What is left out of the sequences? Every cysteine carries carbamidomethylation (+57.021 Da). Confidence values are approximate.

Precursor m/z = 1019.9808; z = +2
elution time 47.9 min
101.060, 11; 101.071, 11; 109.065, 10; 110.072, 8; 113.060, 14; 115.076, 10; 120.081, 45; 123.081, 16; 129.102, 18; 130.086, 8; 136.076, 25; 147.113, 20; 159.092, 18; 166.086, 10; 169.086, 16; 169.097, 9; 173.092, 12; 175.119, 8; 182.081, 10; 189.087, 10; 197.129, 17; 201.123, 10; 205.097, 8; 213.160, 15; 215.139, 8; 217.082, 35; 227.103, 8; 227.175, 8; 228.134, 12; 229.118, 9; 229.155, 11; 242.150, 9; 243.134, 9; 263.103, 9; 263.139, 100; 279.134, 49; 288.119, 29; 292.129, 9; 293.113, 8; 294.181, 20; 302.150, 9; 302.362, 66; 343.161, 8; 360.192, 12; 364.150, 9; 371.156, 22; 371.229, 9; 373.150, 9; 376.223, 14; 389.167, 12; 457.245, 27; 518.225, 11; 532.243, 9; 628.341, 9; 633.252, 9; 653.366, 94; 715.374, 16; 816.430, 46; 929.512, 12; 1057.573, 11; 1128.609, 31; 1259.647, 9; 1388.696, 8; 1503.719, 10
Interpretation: SEATFDEMAQIYPVYFK (prob. 99%)
Formula: C95H135N19O29S
Monoisotopic mass: 2037.9394 Da
Mass error: +3.8 ppm
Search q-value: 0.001
Precursor neutral mass: 2037.947 Da
Fragment matches:
101.060, 11 = ?; 101.071, 11 = imm. Q; 109.065, 10 = ?; 110.072, 8 = ?; 113.060, 14 = ?; 115.076, 10 = ?; 120.081, 45 = imm. F; 123.081, 16 = ?; 129.102, 18 = y1-H2O; 130.086, 8 = y1-NH3; 136.076, 25 = imm. Y; 147.113, 20 = y1; 159.092, 18 = ?; 166.086, 10 = ?; 169.086, 16 = ?; 169.097, 9 = ?; 173.092, 12 = internal AT; 175.119, 8 = ?; 182.081, 10 = ?; 189.087, 10 = a2; 197.129, 17 = internal PV; 201.123, 10 = ?; 205.097, 8 = ?; 213.160, 15 = ?; 215.139, 8 = ?; 217.082, 35 = b2; 227.103, 8 = ?; 227.175, 8 = ?; 228.134, 12 = ?; 229.118, 9 = ?; 229.155, 11 = ?; 242.150, 9 = internal QI; 243.134, 9 = ?; 263.103, 9 = internal FD; 263.139, 100 = internal VY; 279.134, 49 = ?; 288.119, 29 = b3; 292.129, 9 = ?; 293.113, 8 = ?; 294.181, 20 = y2; 302.150, 9 = ?; 302.362, 66 = ?; 343.161, 8 = ?; 360.192, 12 = internal YPV; 364.150, 9 = internal TFD; 371.156, 22 = b4-H2O; 371.229, 9 = ?; 373.150, 9 = ?; 376.223, 14 = ?; 389.167, 12 = b4; 457.245, 27 = y3; 518.225, 11 = b5-H2O; 532.243, 9 = ?; 628.341, 9 = ?; 633.252, 9 = b6-H2O; 653.366, 94 = y5; 715.374, 16 = ?; 816.430, 46 = y6; 929.512, 12 = y7; 1057.573, 11 = y8; 1128.609, 31 = y9; 1259.647, 9 = y10; 1388.696, 8 = y11; 1503.719, 10 = y12

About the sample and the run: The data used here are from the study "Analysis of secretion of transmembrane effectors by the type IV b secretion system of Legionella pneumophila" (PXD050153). Taxon: Legionella pneumophila. Digested with trypsin. Data were collected with HCD fragmentation on Q Exactive.